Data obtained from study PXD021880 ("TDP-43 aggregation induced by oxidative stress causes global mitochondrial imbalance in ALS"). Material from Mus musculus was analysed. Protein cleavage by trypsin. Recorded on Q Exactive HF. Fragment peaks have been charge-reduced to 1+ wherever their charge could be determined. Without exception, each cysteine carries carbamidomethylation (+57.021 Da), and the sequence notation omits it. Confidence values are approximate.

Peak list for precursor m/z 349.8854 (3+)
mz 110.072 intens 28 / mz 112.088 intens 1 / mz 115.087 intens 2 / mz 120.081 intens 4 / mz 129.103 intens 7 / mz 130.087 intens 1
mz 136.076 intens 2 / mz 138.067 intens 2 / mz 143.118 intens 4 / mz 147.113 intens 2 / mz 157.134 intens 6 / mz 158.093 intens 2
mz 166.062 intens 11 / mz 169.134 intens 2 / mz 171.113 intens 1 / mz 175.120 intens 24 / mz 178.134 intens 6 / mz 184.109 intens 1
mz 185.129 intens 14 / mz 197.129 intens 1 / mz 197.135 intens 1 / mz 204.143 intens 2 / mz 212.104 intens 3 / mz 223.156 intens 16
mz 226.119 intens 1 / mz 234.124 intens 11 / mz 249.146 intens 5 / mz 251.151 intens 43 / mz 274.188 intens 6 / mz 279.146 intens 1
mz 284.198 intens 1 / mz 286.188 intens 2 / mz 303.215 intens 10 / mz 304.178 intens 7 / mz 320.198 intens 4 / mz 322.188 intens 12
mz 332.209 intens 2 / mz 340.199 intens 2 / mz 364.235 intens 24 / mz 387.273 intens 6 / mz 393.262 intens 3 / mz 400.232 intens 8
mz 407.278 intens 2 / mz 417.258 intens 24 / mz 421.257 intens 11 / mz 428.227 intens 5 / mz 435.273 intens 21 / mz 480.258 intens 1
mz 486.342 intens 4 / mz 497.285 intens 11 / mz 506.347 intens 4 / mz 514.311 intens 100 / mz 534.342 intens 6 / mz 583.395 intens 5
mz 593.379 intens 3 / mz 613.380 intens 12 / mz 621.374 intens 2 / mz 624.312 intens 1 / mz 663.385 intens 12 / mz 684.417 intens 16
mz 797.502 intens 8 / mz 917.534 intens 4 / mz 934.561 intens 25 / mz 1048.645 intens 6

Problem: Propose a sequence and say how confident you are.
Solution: LHLAVPNKR
Confidence: 99%

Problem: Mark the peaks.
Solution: 110.072 [immonium H] | 112.088 [immonium R-NH3] | 143.118 [int AV-CO] | 157.134 [int LA-CO] | 158.093 [y1-NH3] | 169.134 [int VP-CO] | 171.113 [int AV] | 175.120 [y1] | 184.109 [int PN-CO] | 185.129 [int LA] | 197.129 [int VP] | 212.104 [int PN] | 223.156 [a2] | 249.146 [y4-NH3++] | 251.151 [b2] | 284.198 [int LAV] | 286.188 [y2-NH3] | 303.215 [y2] | 322.188 [int HLA] | 340.199 [int PNK] | 364.235 [b3] | 400.232 [y3-NH3] | 407.278 [a4] | 417.258 [y3] | 421.257 [int HLAV] | 435.273 [b4] | 497.285 [y4-NH3] | 506.347 [a5] | 514.311 [y4] | 534.342 [b5] | 613.380 [y5] | 684.417 [y6] | 797.502 [y7] | 917.534 [y8-NH3] | 934.561 [y8]